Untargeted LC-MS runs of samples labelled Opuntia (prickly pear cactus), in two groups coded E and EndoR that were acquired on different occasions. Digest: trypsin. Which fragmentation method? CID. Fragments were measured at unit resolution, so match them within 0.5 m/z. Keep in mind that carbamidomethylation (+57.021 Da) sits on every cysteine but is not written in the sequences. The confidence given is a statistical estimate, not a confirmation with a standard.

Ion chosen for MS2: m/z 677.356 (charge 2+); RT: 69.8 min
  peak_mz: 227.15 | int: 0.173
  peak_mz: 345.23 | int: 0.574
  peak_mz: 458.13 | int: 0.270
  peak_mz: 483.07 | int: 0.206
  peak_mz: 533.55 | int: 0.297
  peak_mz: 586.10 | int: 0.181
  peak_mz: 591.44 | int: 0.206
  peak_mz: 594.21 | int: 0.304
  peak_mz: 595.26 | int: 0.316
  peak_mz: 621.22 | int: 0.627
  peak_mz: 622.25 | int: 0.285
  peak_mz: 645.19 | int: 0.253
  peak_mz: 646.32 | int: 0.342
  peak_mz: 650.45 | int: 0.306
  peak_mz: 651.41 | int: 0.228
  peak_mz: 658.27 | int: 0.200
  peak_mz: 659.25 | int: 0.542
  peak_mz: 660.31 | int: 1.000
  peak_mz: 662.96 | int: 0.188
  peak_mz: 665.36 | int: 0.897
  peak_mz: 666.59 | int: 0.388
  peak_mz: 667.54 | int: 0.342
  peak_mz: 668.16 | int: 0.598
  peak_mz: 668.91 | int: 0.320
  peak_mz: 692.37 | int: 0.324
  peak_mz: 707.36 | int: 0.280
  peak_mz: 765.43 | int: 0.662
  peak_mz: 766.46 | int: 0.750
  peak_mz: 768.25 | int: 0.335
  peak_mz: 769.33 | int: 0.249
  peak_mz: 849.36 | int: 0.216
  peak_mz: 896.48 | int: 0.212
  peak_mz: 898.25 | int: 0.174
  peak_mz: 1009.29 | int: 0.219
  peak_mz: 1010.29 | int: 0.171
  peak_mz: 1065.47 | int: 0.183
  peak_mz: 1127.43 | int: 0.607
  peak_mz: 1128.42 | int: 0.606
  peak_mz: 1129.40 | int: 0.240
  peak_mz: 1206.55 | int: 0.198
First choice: LLDDEFYIGLR
ID confidence: secure
Modified residues: none
Chemical formula: C63H96N14O19
Cleavages seen: 5 of 10
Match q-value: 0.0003
Precursor neutral mass: 1352.697 Da
Stretches of unproven order: D3-E5, G9-R11
Peak labels: 227.15 is b_2; 345.23 is y_3; 458.13 is y_4; 586.10 is b_5; 621.22 is y_5; 622.25 is y_5 13C; 668.16 is precursor-18^2+; 768.25 is y_6; 1009.29 is b_8; 1010.29 is b_8 13C; 1127.43 is y_9